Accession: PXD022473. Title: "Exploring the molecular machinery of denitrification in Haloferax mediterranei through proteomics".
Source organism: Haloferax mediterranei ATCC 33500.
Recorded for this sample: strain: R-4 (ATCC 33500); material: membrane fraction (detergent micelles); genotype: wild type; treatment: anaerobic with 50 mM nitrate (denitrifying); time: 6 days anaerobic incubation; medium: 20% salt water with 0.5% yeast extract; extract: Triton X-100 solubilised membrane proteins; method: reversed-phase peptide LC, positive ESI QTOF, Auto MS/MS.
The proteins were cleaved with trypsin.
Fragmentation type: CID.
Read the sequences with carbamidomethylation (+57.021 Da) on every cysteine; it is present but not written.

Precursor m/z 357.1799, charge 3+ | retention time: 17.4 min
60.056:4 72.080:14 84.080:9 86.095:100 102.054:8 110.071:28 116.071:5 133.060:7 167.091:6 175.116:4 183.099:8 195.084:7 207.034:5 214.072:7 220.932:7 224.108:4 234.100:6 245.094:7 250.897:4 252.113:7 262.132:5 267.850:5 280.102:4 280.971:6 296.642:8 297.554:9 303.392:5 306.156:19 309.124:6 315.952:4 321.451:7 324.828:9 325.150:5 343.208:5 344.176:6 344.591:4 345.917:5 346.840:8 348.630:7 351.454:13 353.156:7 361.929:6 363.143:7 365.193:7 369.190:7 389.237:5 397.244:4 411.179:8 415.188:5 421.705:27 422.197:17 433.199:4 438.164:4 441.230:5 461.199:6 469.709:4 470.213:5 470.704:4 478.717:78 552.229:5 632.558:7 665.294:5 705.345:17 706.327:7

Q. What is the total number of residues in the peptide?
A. The peptide is 10 residues long.

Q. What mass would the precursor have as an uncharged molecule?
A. 1068.518 Da = 3 × (m/z − 1.00728).

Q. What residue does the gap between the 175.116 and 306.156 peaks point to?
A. The difference is 131.040, which corresponds to methionine (M), residue mass 131.040.

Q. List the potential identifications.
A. LGGHGENVMR - 95%

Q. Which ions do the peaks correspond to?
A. V immonium 72.080; L/I immonium 86.095; E immonium 102.054; H immonium 110.071; int GH-CO 167.091; y1 175.116; b4^2 183.099; int GH 195.084; y2 306.156; b4 365.193; y7^2 421.705; y9-H2O^2 469.709; y9-NH3^2 470.213; y9^2 478.717; b7 665.294; y6 705.345

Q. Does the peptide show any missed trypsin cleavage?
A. Missed cleavages: none.

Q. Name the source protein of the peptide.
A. Alpha/beta hydrolase (hydD, I3R523), residues 129 to 138.

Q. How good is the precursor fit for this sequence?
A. We calculate m/z 357.1784, so the error is +4.1 ppm.

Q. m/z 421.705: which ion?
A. The ion y7^2 accounts for m/z 421.705: the last 7 residues (HGENVMR), charge 2+.